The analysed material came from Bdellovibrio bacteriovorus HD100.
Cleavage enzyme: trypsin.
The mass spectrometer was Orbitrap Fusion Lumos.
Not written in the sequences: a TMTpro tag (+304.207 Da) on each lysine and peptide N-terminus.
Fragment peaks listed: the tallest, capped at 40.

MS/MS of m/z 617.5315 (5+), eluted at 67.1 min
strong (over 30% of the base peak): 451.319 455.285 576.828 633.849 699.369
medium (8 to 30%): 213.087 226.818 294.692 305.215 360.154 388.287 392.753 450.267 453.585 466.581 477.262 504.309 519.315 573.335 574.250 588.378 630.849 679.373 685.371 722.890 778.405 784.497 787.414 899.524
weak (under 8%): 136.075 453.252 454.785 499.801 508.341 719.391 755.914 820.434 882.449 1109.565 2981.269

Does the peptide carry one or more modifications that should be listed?
Modifications to report: none.

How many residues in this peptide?
19 residues.

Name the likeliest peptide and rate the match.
{"GDKQDNMIESPDFVDPVHK": "99%"}

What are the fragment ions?
451.319	y1
588.378	y2
294.692	y2(2+)
784.497	y4
392.753	y4(2+)
899.524	y5
450.267	y5(2+)
499.801	y6(2+)
573.335	y7(2+)
630.849	y8(2+)
679.373	y9(2+)
453.252	y9(3+)
722.890	y10(2+)
787.414	y11(2+)
477.262	b2
455.285	b3(2+)
519.315	b4(2+)
576.828	b5(2+)
633.849	b6(2+)
699.369	b7(2+)
755.914	b8(2+)
820.434	b9(2+)
778.405	y11-H2O(2+)
213.087	internal PD
360.154	internal PDF
574.250	internal PDFVD
305.215	intact tag
453.585	y9(3+) isotope